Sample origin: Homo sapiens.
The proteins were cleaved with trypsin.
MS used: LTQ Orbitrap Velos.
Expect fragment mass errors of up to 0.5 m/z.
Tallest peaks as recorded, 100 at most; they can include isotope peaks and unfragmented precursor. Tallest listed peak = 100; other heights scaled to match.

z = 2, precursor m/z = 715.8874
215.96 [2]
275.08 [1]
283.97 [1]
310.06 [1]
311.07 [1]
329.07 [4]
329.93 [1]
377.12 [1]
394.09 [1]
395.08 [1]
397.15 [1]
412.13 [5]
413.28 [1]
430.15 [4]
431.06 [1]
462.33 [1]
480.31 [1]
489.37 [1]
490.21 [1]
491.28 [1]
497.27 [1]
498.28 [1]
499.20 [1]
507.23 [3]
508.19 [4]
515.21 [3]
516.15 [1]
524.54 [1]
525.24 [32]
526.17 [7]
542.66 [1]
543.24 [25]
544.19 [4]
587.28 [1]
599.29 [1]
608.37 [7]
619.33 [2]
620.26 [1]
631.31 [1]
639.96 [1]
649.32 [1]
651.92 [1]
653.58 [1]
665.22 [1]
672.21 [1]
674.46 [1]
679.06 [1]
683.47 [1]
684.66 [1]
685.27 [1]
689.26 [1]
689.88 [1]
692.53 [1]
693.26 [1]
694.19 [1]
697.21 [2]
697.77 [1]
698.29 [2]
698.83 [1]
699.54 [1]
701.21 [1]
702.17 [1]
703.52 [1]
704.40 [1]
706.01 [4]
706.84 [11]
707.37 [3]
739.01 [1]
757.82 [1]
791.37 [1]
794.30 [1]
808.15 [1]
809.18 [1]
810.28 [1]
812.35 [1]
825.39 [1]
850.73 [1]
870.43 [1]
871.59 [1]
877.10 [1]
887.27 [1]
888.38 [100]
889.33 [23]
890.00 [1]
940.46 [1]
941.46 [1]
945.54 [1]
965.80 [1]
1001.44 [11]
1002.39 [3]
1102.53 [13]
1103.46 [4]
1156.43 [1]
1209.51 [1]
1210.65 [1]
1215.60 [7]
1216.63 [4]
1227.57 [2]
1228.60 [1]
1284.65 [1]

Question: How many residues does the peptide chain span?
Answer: The peptide has 14 residues.

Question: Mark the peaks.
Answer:
m/z 329.07: b(3)
m/z 412.13: b(4)-H2O
m/z 413.28: b(4)-H2O+i
m/z 430.15: b(4)
m/z 431.06: b(4)+i
m/z 515.21: a(5)
m/z 525.24: b(5)-H2O
m/z 543.24: b(5)
m/z 544.19: b(5)+i
m/z 608.37: y(12)²⁺
m/z 706.84: precursor-H2O²⁺
m/z 888.38: y(9)
m/z 889.33: y(9)+i
m/z 1001.44: y(10)
m/z 1002.39: y(10)+i
m/z 1102.53: y(11)
m/z 1103.46: y(11)+i
m/z 1215.60: y(12)
m/z 1216.63: y(12)+i
m/z 1227.57: b(12)
m/z 1228.60: b(12)+i

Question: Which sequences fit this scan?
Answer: SQLTLPATQCLAGK (99%)

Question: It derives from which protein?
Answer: Immunoglobulin heavy constant alpha 1 (IGHA1, P01876), residues 68 to 81.

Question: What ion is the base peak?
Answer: That peak, m/z 888.38, is y(9): the last 9 residues (PATQCLAGK), charge 1+.

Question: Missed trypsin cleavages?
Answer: Zero.

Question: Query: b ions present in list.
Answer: b3, b4, b5 and b12.